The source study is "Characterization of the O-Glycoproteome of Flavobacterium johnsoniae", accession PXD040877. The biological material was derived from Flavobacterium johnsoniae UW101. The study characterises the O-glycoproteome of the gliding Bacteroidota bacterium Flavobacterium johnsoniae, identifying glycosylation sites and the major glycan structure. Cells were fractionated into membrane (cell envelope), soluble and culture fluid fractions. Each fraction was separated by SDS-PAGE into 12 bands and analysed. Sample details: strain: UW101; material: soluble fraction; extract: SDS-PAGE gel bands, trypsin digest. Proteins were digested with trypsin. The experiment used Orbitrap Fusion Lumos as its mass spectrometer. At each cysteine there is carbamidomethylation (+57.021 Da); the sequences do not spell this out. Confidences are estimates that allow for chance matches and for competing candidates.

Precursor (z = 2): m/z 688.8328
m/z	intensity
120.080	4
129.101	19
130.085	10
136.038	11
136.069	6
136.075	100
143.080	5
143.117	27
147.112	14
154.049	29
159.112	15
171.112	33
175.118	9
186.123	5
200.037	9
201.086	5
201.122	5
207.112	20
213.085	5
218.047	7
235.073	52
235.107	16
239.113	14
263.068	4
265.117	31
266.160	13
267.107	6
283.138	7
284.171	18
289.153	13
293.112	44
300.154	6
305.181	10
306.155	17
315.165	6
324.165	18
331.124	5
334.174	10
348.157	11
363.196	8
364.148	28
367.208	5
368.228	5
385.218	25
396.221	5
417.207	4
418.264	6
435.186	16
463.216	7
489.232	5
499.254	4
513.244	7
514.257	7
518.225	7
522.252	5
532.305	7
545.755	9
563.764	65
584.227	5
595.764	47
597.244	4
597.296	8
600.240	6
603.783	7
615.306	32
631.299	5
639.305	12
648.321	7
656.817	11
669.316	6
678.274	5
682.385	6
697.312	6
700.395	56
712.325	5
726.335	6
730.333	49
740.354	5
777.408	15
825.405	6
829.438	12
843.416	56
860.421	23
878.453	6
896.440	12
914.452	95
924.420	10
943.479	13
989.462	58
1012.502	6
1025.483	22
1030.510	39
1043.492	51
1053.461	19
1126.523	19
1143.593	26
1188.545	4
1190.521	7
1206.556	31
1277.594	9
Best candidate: VAYEALDTETHK, 99%
Calculated monoisotopic mass: 1375.6620 Da
Precursor error: -7.9 ppm
Matched intensity: 44%
Bond coverage: 11 of 11
Source protein: Lipid/polyisoprenoid-binding YceI-like domain-containing protein (Fjoh_1781, A5FJ05)
Location: 91-102
Organism: Flavobacterium johnsoniae
Peptide ends: one end was not made by the enzyme
Peak annotations: 147.112 (y1+), 284.171 (y2+), 385.218 (y3+), 514.257 (y4+), 615.306 (y5+), 730.333 (y6+), 843.416 (y7+), 914.452 (y8+), 1043.492 (y9+), 522.252 (y9++), 1206.556 (y10+), 603.783 (y10++), 1277.594 (y11+), 639.305 (y11++), 171.112 (b2+), 334.174 (b3+), 463.216 (b4+), 129.101 (y1-H2O+), 130.085 (y1-NH3+), 266.160 (y2-H2O+), 367.208 (y3-H2O+), 597.296 (y5-H2O+), 712.325 (y6-H2O+), 825.405 (y7-H2O+), 896.440 (y8-H2O+), 1025.483 (y9-H2O+), 513.244 (y9-H2O++), 1188.545 (y10-H2O+), 143.117 (a2+), 300.154 (internal-ALD), 364.148 (internal-AYE), 435.186 (internal-AYEA), 136.075 (imm Y)